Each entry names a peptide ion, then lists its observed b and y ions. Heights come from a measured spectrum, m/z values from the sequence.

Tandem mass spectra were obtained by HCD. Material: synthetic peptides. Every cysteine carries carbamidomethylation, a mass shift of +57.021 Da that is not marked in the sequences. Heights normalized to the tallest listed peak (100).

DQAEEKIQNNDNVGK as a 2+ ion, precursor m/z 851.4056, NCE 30
- 147.113[10] (y_1)
- 204.134[86] (y_2)
- 244.093[100] (b_2)
- 303.203[24] (y_3)
- 315.130[46] (b_3)
- 417.246[33] (y_4)
- 444.173[32] (b_4)
- 532.273[6] (y_5)
- 573.215[23] (b_5)
- 629.823[17] (y_11++)
- 646.315[10] (y_6)
- 694.344[7] (y_12++)
- 700.308[6] (b_12++)
- 701.310[15] (b_6)
- 729.863[27] (y_13++)
- 749.842[6] (b_13++)
- 760.358[41] (y_7)
- 793.892[28] (y_14++)
- 814.394[44] (b_7)
- 888.417[43] (y_8)
- 942.453[8] (b_8)
- 1001.501[41] (y_9)
- 1129.596[24] (y_10)
- 1258.639[23] (y_11)
- 1285.566[16] (b_11)

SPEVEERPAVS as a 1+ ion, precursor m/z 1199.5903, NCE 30
- 185.092[6] (b_2)
- 314.135[21] (b_3)
- 373.208[8] (y_4)
- 413.203[21] (b_4)
- 529.309[50] (y_5)
- 542.246[15] (b_5)
- 658.352[100] (y_6)
- 671.288[16] (b_6)
- 827.389[88] (b_7)
- 886.463[58] (y_8)
- 995.479[7] (b_9)
- 1015.505[20] (y_9)
- 1094.548[61] (b_10)
- 1112.558[28] (y_10)

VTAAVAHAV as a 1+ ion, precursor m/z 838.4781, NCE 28
- 272.160[3] (b_3)
- 326.182[100] (y_3)
- 343.198[30] (b_4)
- 397.219[60] (y_4)
- 442.266[15] (b_5)
- 496.288[17] (y_5)
- 513.303[30] (b_6)
- 567.325[11] (y_6)
- 638.362[8] (y_7)
- 650.362[90] (b_7)
- 721.399[100] (b_8)
- 739.410[10] (y_8)

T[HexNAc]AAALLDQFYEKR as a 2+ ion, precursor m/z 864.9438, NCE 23
- 175.119[32] (y_1)
- 303.214[56] (y_2)
- 432.257[9] (y_3)
- 595.320[23] (y_4)
- 606.325[7] (y_9++)
- 641.843[31] (y_10++)
- 677.362[50] (y_11++)
- 742.388[10] (y_5)
- 870.447[100] (y_6)
- 985.474[66] (y_7)
- 1098.558[65] (y_8)
- 1211.642[35] (y_9)
- 1282.679[36] (y_10)
- 1353.716[14] (y_11)

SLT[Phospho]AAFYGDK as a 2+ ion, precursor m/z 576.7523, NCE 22
- 147.113[13] (y_1)
- 201.123[70] (b_2)
- 319.161[19] (y_3)
- 382.137[25] (b_3)
- 453.174[14] (b_4)
- 482.225[18] (y_4)
- 524.212[17] (b_5)
- 533.236[7] (y_9++)
- 629.293[57] (y_5)
- 700.330[83] (y_6)
- 771.367[45] (y_7)
- 952.381[100] (y_8)

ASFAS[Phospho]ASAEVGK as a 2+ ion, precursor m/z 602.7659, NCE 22
- 147.113[18] (y_1)
- 159.076[10] (b_2)
- 204.134[46] (y_2)
- 303.203[21] (y_3)
- 306.145[22] (b_3)
- 377.182[17] (b_4)
- 432.245[9] (y_4)
- 503.282[11] (y_5)
- 523.731[100] (y_10++)
- 567.247[28] (y_11++)
- 590.314[41] (y_6)
- 661.352[14] (y_7)
- 828.350[49] (y_8)
- 899.387[53] (y_9)
- 1001.398[12] (b_10)
- 1046.455[14] (y_10)

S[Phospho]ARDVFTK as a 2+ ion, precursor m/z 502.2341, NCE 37
- 147.113[100] (y_1)
- 248.160[75] (y_2)
- 383.216[3] (y_6++)
- 395.229[14] (y_3)
- 418.735[30] (y_7++)
- 494.297[10] (y_4)
- 510.171[6] (b_4)
- 609.239[17] (b_5)
- 609.324[3] (y_5)
- 756.308[8] (b_6)

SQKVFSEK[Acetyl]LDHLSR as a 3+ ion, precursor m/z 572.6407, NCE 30
- 175.119[6] (y_1)
- 216.098[35] (b_2)
- 256.651[10] (y_4++)
- 262.151[9] (y_2)
- 314.164[3] (y_5++)
- 344.193[4] (b_3)
- 375.235[14] (y_3)
- 443.261[19] (b_4)
- 455.759[12] (y_7++)
- 488.759[2] (b_8++)
- 512.294[27] (y_4)
- 520.280[8] (y_8++)
- 563.796[47] (y_9++)
- 590.330[3] (b_5)
- 627.321[32] (y_5)
- 637.330[100] (y_10++)
- 686.865[81] (y_11++)
- 740.405[22] (y_6)
- 750.912[100] (y_12++)
- 806.404[2] (b_7)
- 910.510[13] (y_7)
- 976.510[2] (b_8)
- 1039.553[7] (y_8)
- 1126.585[16] (y_9)
- 1273.654[10] (y_10)
- 1372.722[2] (y_11)

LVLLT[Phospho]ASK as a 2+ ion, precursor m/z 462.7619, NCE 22
- 147.113[1] (y_1)
- 213.160[45] (b_2)
- 305.182[2] (y_3)
- 326.244[5] (b_3)
- 356.686[6] (y_6++)
- 406.220[2] (y_7++)
- 486.196[3] (y_4)
- 599.280[11] (y_5)
- 712.364[100] (y_6)
- 811.432[10] (y_7)

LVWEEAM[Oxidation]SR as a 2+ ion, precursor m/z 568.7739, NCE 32
- 175.119[5] (y_1)
- 213.160[38] (b_2)
- 262.151[9] (y_2)
- 399.239[5] (b_3)
- 409.186[8] (y_3)
- 462.698[22] (y_7++)
- 480.223[32] (y_4)
- 512.232[1] (y_8++)
- 528.282[4] (b_4)
- 609.266[77] (y_5)
- 738.309[77] (y_6)
- 924.388[100] (y_7)
- 1023.456[6] (y_8)

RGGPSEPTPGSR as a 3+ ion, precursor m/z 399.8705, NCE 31
- 175.119[8] (y_1)
- 184.606[1] (b_4++)
- 208.616[23] (y_4++)
- 259.140[3] (y_5++)
- 262.151[2] (y_2)
- 271.151[22] (b_3)
- 292.643[2] (b_6++)
- 307.666[5] (y_6++)
- 319.172[15] (y_3)
- 368.204[3] (b_4)
- 416.225[100] (y_4)
- 455.236[26] (b_5)
- 517.273[9] (y_5)
- 584.279[80] (b_6)
- 614.326[29] (y_6)
- 681.331[1] (b_7)
- 782.379[3] (b_8)